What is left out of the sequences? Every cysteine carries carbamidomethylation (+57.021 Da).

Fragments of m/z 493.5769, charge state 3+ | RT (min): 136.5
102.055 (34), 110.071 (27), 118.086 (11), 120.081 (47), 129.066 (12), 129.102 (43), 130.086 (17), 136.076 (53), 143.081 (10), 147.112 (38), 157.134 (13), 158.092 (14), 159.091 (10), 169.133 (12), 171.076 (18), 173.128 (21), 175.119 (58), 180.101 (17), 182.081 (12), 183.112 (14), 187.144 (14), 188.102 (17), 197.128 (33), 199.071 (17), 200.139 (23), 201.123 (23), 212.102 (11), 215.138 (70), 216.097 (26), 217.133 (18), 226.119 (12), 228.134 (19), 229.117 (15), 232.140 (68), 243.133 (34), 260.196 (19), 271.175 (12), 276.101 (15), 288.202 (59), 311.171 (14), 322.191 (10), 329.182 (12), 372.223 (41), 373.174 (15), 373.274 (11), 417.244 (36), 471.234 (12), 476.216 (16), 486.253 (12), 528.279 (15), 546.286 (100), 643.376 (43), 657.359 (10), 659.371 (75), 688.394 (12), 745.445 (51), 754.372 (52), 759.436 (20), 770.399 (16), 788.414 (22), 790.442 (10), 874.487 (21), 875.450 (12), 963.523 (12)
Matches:
1) NTLM[Oxidation]QSEIEELR | confident, 99%
Modifications: oxidation on M4 | Bond coverage: 10 of 11 | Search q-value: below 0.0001 | Order not shown by the fragments: N1-T2
Annotation:
| m/z | ion |
|---|---|
| 102.055 | imm(E) |
| 158.092 | y1-NH3 |
| 175.119 | y1 |
| 188.102 | a2 |
| 199.071 | b2-NH3 |
| 216.097 | b2 |
| 271.175 | y2-NH3 |
| 288.202 | y2 |
| 311.171 | b3-H2O |
| 329.182 | b3 |
| 417.244 | y3 |
| 476.216 | b4 |
| 528.279 | y4-H2O |
| 546.286 | y4 |
| 659.371 | y5 |
| 770.399 | y6-H2O |
| 788.414 | y6 |
| 875.450 | y7 |

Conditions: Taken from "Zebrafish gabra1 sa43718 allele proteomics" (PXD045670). The sample was sourced from Danio rerio. Proteomics of whole brain homogenates from zebrafish larvae carrying the gabra1 sa43718 nonsense allele compared with wildtype siblings. Pools of nine brains per genotype with two biological replicates were analysed to find proteins with abnormal expression after loss of gabra1 function. Digestion protease: trypsin. Source instrument: Q Exactive.